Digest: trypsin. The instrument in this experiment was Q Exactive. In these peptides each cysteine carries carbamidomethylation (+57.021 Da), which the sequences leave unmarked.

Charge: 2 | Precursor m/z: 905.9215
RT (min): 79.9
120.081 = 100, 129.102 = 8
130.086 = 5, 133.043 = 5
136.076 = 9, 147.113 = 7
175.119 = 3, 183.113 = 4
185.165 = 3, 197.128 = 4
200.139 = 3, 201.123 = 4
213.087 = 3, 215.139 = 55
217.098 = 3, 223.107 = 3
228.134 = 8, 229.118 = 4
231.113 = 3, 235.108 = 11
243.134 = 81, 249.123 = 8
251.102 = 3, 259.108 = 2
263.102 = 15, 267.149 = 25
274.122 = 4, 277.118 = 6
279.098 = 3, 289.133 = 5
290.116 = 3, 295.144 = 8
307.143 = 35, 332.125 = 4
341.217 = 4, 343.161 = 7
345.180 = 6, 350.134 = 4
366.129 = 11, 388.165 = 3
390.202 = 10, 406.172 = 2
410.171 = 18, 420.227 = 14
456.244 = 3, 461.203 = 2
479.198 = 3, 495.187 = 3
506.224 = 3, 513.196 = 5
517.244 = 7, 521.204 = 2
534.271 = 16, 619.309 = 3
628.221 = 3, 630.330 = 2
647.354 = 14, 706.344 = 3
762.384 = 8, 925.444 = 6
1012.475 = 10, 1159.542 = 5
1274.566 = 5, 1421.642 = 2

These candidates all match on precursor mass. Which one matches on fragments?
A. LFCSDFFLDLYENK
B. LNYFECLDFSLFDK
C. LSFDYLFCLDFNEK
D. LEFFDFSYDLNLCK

It is D, LEFFDFSYDLNLCK.

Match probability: 99%
Labelled peaks:
- imm(F), 120.081
- b2+, 243.134
- a2+, 215.139
- y2+, 307.143
- internal FF-CO, 267.149
- internal FFD, 410.171
- y4+, 534.271
- internal FD, 263.102
- y3+, 420.227
- y5+, 647.354
- internal SYD, 366.129
- internal FS, 235.108
- b3+, 390.202
- y8+, 1012.475
- imm(Y), 136.076
- internal EF-CO, 249.123
- internal LN, 228.134
- internal FF, 295.144
- y6+, 762.384
- y1-H2O+, 129.102
- internal DLN, 343.161
- y1+, 147.113
- y4-NH3+, 517.244
- y7+, 925.444
- internal EF, 277.118
- y10+, 1274.566
- y9+, 1159.542
- internal DFSY, 513.196
- y2-H2O+, 289.133
- imm(C(cam)), 133.043
- y1-NH3+, 130.086
- internal LC, 274.122
- internal DFS-H2O, 332.125
- internal DFS, 350.134
- internal LNL, 341.217
- internal DL-CO, 201.123
- internal DL, 229.118
- internal YD, 279.098
- internal NLC, 388.165
- internal DLNL, 456.244
- internal YDLN, 506.224
- y2-NH3+, 290.116
- internal LN-CO, 200.139
- internal SY-CO, 223.107
- internal SY, 251.102
- internal FS-H2O, 217.098
- y11+, 1421.642
- internal EF-H2O, 259.108
- y5-NH3+, 630.330